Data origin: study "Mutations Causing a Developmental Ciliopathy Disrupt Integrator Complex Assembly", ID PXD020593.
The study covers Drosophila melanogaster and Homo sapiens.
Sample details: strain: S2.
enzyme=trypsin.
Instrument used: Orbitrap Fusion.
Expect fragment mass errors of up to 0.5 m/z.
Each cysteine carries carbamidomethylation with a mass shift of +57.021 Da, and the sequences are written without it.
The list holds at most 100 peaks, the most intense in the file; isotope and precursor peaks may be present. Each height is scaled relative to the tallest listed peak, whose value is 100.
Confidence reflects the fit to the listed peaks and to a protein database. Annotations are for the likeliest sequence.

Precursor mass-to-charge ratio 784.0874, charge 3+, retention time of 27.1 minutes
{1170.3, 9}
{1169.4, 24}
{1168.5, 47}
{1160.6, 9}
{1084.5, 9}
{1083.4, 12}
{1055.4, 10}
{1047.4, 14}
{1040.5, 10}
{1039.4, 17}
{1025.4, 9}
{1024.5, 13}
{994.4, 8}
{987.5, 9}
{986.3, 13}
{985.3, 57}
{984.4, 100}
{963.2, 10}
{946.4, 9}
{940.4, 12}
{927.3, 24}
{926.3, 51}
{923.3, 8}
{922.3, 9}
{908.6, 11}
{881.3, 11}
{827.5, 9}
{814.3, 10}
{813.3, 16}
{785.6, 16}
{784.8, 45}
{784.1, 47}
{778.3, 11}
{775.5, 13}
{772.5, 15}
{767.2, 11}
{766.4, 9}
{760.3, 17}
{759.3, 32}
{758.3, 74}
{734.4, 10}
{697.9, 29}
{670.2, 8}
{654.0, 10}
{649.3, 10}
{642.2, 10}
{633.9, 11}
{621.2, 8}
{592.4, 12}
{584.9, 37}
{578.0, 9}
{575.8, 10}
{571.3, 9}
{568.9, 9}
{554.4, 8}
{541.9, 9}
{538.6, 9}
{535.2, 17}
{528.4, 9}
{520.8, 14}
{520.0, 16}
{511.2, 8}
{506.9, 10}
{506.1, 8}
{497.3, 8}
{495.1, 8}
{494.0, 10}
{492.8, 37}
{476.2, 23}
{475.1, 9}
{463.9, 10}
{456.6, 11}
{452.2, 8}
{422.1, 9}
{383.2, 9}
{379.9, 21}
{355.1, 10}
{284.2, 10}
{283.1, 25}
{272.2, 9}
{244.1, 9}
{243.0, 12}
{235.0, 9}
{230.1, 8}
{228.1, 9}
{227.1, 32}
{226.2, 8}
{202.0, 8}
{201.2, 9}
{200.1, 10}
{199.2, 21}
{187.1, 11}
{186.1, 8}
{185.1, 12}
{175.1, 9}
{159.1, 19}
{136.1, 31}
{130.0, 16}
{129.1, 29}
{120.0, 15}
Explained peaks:
476.2 → y4
758.3 → y7 +PGK
984.4 → y9 +PE
492.8 → y9 2+
1083.4 → y10 +V
908.6 → y16 2+
422.1 → b4
535.2 → b5 +I
813.3 → b7 +YD
926.3 → b8 +I
463.9 → b8 2+
1039.4 → b9 +I
1168.5 → b10 +E
584.9 → b10 2+
670.2 → a6
136.1 → Imm-Y
759.3 → y7 isotope
814.3 → b7 isotope
927.3 → b8 isotope
985.3 → y9 isotope
1040.5 → b9 isotope
1084.5 → y10 isotope
1169.4 → b10 isotope
First choice: GNIHIYDIIEVVPEPGKPMTK
Certainty: 99%
PTMs: none | Theoretical neutral mass: 2349.2403 Da | Cleavages seen: 10 of 20 | Neutral mass: 2349.240 Da | Order taken from the database: G1-H4, Y6-D7, P13-E14, P15-K17, P18-K21